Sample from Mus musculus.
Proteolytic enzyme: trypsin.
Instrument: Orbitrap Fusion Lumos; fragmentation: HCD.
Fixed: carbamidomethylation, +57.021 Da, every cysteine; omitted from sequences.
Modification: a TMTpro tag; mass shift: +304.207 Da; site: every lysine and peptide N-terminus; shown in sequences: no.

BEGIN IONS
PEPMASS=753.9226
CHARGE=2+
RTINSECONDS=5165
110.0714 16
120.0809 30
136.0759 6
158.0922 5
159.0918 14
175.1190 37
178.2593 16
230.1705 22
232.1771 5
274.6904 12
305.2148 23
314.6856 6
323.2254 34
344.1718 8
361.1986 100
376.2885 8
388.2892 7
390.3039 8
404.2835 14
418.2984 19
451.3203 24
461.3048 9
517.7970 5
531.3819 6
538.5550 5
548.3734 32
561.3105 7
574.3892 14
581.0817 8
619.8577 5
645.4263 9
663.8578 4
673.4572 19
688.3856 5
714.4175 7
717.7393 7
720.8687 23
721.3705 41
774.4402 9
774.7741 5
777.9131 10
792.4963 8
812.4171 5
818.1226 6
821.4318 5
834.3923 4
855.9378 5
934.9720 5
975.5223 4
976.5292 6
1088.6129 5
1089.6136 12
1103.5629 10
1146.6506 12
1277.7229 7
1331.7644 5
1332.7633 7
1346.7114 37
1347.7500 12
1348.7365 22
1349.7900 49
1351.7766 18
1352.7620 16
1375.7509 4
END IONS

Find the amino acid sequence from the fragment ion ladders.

The neutral mass is 1505.831 Da for the 2+ precursor at m/z 753.9226.

y series, C-terminal residue first, counted from water plus a proton (19.018):
y1 175.1190: +156.1012 = R
y2 361.1986: +186.0796 = W
y ion 834.3923: +473.1937 = a stretch that the mass alone does not identify
y ion 1103.5629: +269.1706 = a gap that fits L/I + R (order open)
From the final y ion to the full peptide (MH+): 403.28 = V with the terminal +304.21

Start at 1.007 (a proton) and follow the b series from the N-terminus:
b1 404.2835: +403.2762 = V with the terminal +304.21
b2 461.3048: +57.0213 = G
b3 574.3892: +113.0844 = L/I
b4 673.4572: +99.0680 = V
b ion 1146.6506: +473.1934 = a stretch that the mass alone does not identify
MH+ minus water minus the last b ion: 342.18 = a gap that fits R + W (order open)

Combined: VGLV[473.1934]WR. These steps give only the mass of each gap. I and L are not distinguished.

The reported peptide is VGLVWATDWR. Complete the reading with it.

The gap of 473.1934 is WATD, calculated 473.191.
Whole peptide: calculated 1505.832 Da, measured 1505.831.

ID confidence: 99%
Ion assignments:
| m/z | ion |
|---|---|
| 361.1986 | y2 |
| 175.1190 | y1 |
| 305.2148 | whole tag |
| 673.4572 | b4 |
| 574.3892 | b3 |
| 159.0918 | imm. W |
| 404.2835 | b1 |
| 1146.6506 | b8 |
| 1103.5629 | y9 |
| 461.3048 | b2 |
| 376.2885 | a1 |
| 344.1718 | y2-NH3 |
| 158.0922 | y1-NH3 |
| 834.3923 | y6 |